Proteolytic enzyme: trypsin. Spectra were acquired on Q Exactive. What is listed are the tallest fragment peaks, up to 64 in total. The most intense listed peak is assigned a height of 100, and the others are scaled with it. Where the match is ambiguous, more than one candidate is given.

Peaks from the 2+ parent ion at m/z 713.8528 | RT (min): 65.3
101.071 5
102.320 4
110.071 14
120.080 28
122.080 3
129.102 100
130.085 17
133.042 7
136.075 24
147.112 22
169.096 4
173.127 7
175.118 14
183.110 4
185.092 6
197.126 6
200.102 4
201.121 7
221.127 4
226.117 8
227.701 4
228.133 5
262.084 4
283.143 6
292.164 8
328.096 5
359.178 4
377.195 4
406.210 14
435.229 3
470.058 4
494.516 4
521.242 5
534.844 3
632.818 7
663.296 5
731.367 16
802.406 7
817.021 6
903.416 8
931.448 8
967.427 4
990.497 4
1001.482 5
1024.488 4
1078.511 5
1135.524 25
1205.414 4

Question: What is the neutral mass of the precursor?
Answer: 1425.691 Da, which is the difference m/z − 1.00728 multiplied by 2.

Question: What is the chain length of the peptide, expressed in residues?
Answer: A total of 12 residues.

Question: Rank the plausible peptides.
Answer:
1) YKGFEAPIDC[Carbamidomethyl]VK - 0.99

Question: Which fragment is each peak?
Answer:
  120.08 immonium F
  129.10 y1-H2O
  130.09 y1-NH3
  133.04 immonium C(cam)
  136.08 immonium Y
  147.11 y1
  292.16 b2
  406.21 y3
  521.24 y4
  731.37 y6
  802.41 y7
  931.45 y8
  1078.51 y9
  1135.52 y10

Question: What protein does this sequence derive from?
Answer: Peroxisomal bifunctional enzyme (MEDL_8554, A0A8S3QAR5), residues 222 to 233.